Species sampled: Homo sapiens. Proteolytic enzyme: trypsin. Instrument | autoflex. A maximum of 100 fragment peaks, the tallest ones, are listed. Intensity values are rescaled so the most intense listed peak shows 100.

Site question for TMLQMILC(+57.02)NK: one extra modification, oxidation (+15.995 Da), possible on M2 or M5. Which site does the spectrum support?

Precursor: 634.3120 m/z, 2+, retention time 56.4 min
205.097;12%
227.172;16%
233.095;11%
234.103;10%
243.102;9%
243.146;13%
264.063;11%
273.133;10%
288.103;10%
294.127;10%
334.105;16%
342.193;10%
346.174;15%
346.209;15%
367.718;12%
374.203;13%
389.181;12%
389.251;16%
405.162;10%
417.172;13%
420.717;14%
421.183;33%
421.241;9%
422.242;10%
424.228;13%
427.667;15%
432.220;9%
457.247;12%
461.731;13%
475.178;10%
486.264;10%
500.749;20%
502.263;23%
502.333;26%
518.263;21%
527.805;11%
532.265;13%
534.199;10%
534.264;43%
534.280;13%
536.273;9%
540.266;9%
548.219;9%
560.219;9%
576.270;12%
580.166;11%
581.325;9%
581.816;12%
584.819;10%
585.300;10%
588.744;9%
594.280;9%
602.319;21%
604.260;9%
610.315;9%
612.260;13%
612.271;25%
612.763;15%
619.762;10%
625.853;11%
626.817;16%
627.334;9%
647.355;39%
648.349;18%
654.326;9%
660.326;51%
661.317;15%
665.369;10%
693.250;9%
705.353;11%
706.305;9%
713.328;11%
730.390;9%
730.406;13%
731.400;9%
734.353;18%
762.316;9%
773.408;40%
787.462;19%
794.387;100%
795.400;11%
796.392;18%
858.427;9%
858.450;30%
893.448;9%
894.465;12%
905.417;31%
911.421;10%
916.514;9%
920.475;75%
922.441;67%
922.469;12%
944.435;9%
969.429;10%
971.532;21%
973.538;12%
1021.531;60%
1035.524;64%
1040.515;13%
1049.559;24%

The modification must be on M5, not on M2, to fit y6 at 794.387, y7 at 922.441 and y8 at 1035.524. The modification is on M5: TMLQM(+15.99)ILC(+57.02)NK.

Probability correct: 0.99
Peak labels: 205.097 a2, 233.095 b2, 346.174 b3, 389.181 y6-NH3²⁺, 421.183 y3, 461.731 y7²⁺, 486.264 y8-CH4SO²⁺, 502.263 int. LQM(+15.99)I, 518.263 y8²⁺, 534.264 y4, 647.355 y5, 730.390 y6-CH4SO, 734.353 b6, 794.387 y6, 905.417 y7-NH3, 922.441 y7, 971.532 y8-CH4SO, 1035.524 y8